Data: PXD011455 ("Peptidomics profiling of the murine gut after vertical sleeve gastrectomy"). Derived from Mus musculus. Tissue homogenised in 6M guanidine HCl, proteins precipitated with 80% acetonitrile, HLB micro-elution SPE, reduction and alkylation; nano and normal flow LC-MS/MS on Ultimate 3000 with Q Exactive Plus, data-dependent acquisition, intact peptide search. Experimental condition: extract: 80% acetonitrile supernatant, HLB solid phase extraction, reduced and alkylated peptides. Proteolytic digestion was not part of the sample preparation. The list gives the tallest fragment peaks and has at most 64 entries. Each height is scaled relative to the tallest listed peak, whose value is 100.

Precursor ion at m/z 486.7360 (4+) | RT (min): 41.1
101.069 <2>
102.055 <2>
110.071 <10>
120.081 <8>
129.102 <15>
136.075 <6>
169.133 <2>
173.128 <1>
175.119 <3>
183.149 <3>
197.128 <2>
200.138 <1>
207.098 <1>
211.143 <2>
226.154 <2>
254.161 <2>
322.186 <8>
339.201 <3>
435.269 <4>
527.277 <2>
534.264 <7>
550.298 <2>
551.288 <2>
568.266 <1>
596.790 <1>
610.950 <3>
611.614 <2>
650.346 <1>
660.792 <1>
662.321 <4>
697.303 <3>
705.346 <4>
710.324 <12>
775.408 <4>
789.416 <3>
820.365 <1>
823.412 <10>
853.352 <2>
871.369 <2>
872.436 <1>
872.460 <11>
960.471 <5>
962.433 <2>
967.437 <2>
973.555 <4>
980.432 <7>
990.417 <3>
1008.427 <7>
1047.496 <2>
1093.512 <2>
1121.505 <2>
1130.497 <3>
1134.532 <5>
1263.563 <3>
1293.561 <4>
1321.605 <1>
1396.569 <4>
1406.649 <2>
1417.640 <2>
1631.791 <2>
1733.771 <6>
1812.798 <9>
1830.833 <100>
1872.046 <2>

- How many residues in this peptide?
  Residues: 16.

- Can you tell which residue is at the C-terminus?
  Arginine, symbol R.

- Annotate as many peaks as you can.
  {"175.12": "y1", "435.27": "y3", "550.30": "y4", "710.32": "y5", "823.41": "y6", "960.47": "y7", "1047.50": "y8", "1134.53": "y9", "1263.56": "y10", "660.79": "y11^2", "1417.64": "y12", "1733.77": "y14", "1830.83": "y15", "610.95": "y15^3", "211.14": "b2", "527.28": "b4", "1121.51": "b10", "1812.80": "y15-H2O", "967.44": "b9-NH3", "820.37": "b14-NH3^2", "183.15": "a2", "1093.51": "a10", "254.16": "PR internal", "568.27": "PRC(cam)PG internal", "697.30": "PRC(cam)PGE internal", "102.06": "imm. E", "110.07": "imm. H", "120.08": "imm. F"}

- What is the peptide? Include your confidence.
    LPRC(cam)PGESSHIC(cam)DFIR (confident)

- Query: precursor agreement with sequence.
  Expected m/z 486.7358; deviation +0.4 ppm.

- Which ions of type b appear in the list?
  b2, b4 and b10.